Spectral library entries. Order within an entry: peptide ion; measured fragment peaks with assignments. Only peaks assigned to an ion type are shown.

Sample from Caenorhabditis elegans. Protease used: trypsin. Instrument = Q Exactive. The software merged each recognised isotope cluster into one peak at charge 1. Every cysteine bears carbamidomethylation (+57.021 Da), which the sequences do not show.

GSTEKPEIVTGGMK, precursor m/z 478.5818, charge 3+
147.1127	924 = y1
335.1745	130 = y3
392.1972	429 = y4
493.2449	1000 = y5
592.3077	325 = y6
729.3395	120 = b7
931.4921	486 = y9
Chance of being right: 0.99

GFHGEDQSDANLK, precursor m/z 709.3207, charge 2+
147.1125	208 = y1
177.1027	50 = a2
195.0874	87 = HG internal
244.0928	34 = DQ internal
260.1963	126 = y2
324.1456	401 = b3-H2O
342.1563	286 = b3
357.2129	17 = y3-NH3
374.2411	34 = y3
399.1772	98 = b4
439.1586	18 = HGED internal
445.2761	203 = y4
487.1857	22 = b9^2+
528.2180	36 = b5
598.2748	70 = y11-H2O^2+
598.7632	79 = y11-NH3^2+
636.2599	28 = b12^2+
643.2469	64 = b6
771.3014	23 = b7
775.3939	42 = y7
840.3229	21 = b8-H2O
890.4271	138 = y8
973.3582	81 = b9
1019.4586	52 = y9
1044.3969	50 = b10
1059.4624	26 = y10-NH3
1076.4849	701 = y10
1140.4272	22 = b11-H2O
1158.4427	156 = b11
1213.5426	1000 = y11
1417.6243	714 = p
Chance of being right: 0.99